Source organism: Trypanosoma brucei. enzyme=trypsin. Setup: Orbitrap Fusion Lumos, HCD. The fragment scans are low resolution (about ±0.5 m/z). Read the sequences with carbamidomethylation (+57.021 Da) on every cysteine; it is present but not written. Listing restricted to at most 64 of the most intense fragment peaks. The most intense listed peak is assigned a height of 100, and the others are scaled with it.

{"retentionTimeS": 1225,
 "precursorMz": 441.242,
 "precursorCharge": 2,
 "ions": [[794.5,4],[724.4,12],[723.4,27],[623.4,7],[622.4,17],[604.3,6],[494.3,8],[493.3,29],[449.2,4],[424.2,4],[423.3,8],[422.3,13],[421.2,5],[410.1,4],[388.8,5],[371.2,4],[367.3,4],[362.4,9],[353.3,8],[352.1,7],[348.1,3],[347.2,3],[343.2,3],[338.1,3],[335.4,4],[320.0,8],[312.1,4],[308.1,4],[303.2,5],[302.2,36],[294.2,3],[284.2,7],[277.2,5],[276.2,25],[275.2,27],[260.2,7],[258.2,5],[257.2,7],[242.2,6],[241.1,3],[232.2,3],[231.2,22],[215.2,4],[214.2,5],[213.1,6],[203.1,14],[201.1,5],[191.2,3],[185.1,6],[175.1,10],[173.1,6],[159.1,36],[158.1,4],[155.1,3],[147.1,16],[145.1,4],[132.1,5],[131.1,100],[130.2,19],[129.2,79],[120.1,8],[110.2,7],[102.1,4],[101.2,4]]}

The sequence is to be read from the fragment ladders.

In neutral form, the 2+ precursor at m/z 441.242 has a mass of 880.469 Da.

The y ladder begins at 19.018 (water plus a proton) and is read from the C-terminus:
y1 147.1: +128.1 = K/Q
y2 275.2: +128.1 = K/Q
y3 422.3: +147.1 = F
y4 493.3: +71.0 = A
y5 622.4: +129.1 = E
y6 723.4: +101.0 = T
y7 794.5: +71.1 = A
Intact peptide (MH+) less the final y ion: 87.0 = S

b-ion series, N-terminus onward, starting at 1.007 (a proton):
b2 159.1: +158.1 = a gap that could be A + S, or G + T
b3 260.2: +101.1 = T

Result: SATEAFKK, 880.465 Da (calculated). The ladders do not distinguish K from Q.

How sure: 99%
Interpreted peaks: 120.1 -> imm F; 129.2 -> y1-H2O; 131.1 -> a2; 147.1 -> y1; 159.1 -> b2; 242.2 -> b3-H2O; 260.2 -> b3; 275.2 -> y2; 362.4 -> y6 2+; 371.2 -> b4-H2O; 422.3 -> y3; 493.3 -> y4; 494.3 -> y4 isotope; 604.3 -> y5-H2O; 622.4 -> y5; 623.4 -> y5 isotope; 723.4 -> y6; 724.4 -> y6 isotope; 794.5 -> y7